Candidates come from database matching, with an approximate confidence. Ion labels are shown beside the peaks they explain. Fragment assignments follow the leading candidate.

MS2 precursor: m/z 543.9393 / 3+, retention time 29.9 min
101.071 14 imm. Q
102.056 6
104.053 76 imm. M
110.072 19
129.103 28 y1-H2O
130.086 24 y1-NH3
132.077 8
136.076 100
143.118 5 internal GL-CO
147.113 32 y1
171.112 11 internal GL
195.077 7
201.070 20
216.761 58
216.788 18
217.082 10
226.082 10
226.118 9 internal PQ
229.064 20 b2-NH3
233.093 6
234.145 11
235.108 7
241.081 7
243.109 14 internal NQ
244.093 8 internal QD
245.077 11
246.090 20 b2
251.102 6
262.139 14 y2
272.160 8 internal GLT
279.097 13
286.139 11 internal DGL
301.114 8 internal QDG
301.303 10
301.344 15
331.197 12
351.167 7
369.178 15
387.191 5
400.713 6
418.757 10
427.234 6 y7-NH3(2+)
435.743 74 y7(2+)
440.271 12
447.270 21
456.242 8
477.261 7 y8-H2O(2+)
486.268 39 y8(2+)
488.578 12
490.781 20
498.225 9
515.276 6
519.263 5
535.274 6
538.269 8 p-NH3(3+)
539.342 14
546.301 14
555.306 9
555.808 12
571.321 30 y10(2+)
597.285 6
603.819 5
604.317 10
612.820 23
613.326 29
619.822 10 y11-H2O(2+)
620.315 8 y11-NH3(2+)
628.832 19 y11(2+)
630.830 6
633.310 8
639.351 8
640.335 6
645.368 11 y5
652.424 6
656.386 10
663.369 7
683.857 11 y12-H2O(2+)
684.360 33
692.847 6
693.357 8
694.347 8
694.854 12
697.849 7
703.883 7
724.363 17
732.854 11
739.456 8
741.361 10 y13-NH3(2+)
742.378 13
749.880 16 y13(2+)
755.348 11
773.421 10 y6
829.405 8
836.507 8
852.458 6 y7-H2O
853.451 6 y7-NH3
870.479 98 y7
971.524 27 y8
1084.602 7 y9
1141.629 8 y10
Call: MNQDGLTPQQRVDK (99%)
Elemental formula: C66H112N22O24S
Mass error: +1.2 ppm
Cleavages seen: 11 of 13
From protein: Hippocalcin-like protein 4 (Hpcal4, Q8BGZ1)
Protein positions: 140-153
Protein's organism: Mus musculus
Precursor neutral mass: 1628.796 Da

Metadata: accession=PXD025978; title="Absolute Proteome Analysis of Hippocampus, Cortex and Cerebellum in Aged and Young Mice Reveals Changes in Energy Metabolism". The sample is from Mus musculus. The sample: strain: C57BL/10J; extract: SDS lysate, MED FASP LysC and trypsin digest. The proteins were cleaved with trypsin. Acquisition: HCD on Q Exactive HF.